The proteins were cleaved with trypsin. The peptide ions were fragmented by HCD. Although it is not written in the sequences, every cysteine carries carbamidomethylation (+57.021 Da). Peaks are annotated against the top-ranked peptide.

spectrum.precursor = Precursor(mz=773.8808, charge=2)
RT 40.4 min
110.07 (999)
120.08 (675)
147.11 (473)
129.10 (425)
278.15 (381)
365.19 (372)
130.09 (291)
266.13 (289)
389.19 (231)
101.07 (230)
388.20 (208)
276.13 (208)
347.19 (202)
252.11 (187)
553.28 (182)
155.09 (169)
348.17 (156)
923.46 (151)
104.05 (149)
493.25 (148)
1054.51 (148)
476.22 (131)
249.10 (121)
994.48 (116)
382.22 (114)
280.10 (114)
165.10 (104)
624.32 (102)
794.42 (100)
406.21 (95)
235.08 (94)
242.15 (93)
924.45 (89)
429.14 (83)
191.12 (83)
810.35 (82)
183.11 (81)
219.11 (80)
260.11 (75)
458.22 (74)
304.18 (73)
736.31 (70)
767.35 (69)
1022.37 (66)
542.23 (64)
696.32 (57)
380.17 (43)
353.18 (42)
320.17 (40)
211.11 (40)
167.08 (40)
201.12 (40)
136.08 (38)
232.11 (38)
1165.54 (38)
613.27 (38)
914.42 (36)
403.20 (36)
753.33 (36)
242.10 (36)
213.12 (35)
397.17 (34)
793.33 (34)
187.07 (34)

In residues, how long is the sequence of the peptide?
It contains 13 residues.

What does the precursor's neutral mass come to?
1545.747 Da, from (m/z − 1.00728) × 2.

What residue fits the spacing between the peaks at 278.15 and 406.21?
Taking the difference yields 128.06, in agreement with glutamine (Q), residue mass 128.06.

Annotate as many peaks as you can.
imm. Q = 101.07; imm. M = 104.05; imm. H = 110.07; imm. F = 120.08; y1-H2O = 129.10; y1-NH3 = 130.09; y1 = 147.11; EG internal = 187.07; AF-CO internal = 191.12; b2-NH3 = 211.11; AF internal = 219.11; QM-CO internal = 232.11; GLA internal = 242.15; NH internal = 252.11; QM internal = 260.11; HQ internal = 266.13; FQ internal = 276.13; y2 = 278.15; b3-H2O = 347.19; b3-NH3 = 348.17; b3 = 365.19; NHQ internal = 380.17; y3-H2O = 388.20; y3-NH3 = 389.19; b7-NH3++ = 397.17; y3 = 406.21; b4-NH3 = 476.22; b4 = 493.25; y4 = 553.28; y5 = 624.32; b6-NH3 = 736.31; b6 = 753.33; b7-NH3 = 793.33; y7 = 794.42; b7 = 810.35; b9 = 994.48; y9 = 1054.51; y10-NH3 = 1165.54

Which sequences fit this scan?
LNHQMEGLAFQMK (high)

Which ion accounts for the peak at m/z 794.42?
The peak at m/z 794.42 is y7: the last 7 residues (GLAFQMK), charge 1+.